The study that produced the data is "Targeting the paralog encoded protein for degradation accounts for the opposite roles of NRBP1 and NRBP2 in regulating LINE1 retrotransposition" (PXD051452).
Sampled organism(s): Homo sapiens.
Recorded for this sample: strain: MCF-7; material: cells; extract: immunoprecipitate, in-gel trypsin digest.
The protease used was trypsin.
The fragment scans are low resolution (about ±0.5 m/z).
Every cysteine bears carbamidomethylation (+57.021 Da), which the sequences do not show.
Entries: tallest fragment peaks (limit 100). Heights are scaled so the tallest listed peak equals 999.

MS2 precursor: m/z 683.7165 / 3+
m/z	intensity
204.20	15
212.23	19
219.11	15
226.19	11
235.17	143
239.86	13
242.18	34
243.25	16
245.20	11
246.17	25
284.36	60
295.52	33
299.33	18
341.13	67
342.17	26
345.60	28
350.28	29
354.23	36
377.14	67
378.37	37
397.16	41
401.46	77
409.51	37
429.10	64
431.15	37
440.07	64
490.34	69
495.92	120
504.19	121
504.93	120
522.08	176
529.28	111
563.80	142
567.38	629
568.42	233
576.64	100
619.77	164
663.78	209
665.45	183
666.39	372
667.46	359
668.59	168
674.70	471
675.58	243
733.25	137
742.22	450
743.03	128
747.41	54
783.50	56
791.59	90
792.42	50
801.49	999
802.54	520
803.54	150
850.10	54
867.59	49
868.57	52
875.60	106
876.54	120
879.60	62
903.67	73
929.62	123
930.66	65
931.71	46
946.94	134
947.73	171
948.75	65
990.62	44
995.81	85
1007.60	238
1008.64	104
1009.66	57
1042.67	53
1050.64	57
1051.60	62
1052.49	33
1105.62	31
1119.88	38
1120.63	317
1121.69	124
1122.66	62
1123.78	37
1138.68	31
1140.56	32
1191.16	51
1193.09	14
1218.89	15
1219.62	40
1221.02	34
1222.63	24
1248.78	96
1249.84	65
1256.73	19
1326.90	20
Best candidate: RPISVNPNEIKPHPPTPR
Match confidence: high
Calculated monoisotopic mass: 2048.1279 Da | Matched intensity: 45% | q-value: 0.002 | From protein: Protein TANC2 (TANC2, Q9HCD6) | Protein positions: 1753-1770 | Organism: Homo sapiens | Precursor neutral mass: 2048.128 Da
Peak assignments:
  801.49 y7
  567.38 y5
  802.54 y7 iso1
  742.22 b13 2+
  1120.63 b10
  1007.60 b9
  568.42 y5 iso1
  522.08 y9 2+
  733.25 b13-H2O 2+
  946.94 y17 2+
  1121.69 b10 iso1
  929.62 y8
  504.19 b9 2+
  1008.64 b9 iso1
  1248.78 b11
  930.66 y8 iso1
  1249.84 b11 iso1
  284.36 y5 2+
  783.50 y7-H2O
  1042.67 y9
  350.28 b3-NH3
  226.19 a2